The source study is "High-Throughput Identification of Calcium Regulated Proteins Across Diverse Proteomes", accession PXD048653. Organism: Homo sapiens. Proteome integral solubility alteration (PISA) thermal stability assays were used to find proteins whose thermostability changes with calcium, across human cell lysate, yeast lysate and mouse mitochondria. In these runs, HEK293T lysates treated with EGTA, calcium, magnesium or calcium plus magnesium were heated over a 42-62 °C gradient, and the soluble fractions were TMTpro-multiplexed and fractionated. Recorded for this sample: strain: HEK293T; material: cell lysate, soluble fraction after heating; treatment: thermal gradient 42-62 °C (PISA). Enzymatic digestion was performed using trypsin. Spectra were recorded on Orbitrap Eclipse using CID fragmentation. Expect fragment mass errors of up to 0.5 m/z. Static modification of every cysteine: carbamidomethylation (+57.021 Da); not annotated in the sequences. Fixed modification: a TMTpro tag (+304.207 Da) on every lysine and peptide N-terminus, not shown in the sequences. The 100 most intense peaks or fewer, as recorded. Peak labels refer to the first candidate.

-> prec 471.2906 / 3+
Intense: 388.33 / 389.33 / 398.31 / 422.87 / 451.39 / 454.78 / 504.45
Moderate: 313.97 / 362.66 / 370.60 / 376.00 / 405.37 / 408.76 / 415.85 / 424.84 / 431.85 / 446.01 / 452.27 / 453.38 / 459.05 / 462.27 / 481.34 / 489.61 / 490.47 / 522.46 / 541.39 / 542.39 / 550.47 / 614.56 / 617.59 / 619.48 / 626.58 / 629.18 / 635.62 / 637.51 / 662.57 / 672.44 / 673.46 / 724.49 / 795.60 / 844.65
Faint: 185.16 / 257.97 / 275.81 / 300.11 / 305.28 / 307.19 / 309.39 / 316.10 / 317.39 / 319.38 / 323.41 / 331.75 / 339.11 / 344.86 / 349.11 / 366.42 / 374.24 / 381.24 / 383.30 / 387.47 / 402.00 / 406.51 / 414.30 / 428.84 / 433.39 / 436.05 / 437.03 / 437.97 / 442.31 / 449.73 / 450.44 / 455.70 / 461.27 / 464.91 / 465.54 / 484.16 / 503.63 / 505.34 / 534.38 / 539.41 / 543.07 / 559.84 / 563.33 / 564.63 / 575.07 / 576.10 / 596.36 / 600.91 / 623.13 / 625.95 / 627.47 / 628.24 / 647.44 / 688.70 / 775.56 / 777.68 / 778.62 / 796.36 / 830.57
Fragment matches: 451.39 = y1, 635.62 = y3, 795.60 = y4, 398.31 = y4^2, 454.78 = y5^2, 490.47 = y6^2, 504.45 = b3, 424.84 = b6^2, 481.34 = b7^2, 415.85 = b6-H2O^2, 405.37 = a2, 617.59 = b4 or y3-H2O, 452.27 = y1 13C, 505.34 = b3 13C
Proposed sequence: AGALCAIK (99%)
Modified residues: only the fixed ones
Calculated mass: 1410.8514 Da
Mass error: -1.0 ppm
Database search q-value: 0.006
Protein match: HEAT repeat-containing protein 5A (HEATR5A, Q86XA9)
Protein's organism: Homo sapiens
Neutral mass: 1410.850 Da
Stretches of unproven order: A1-G2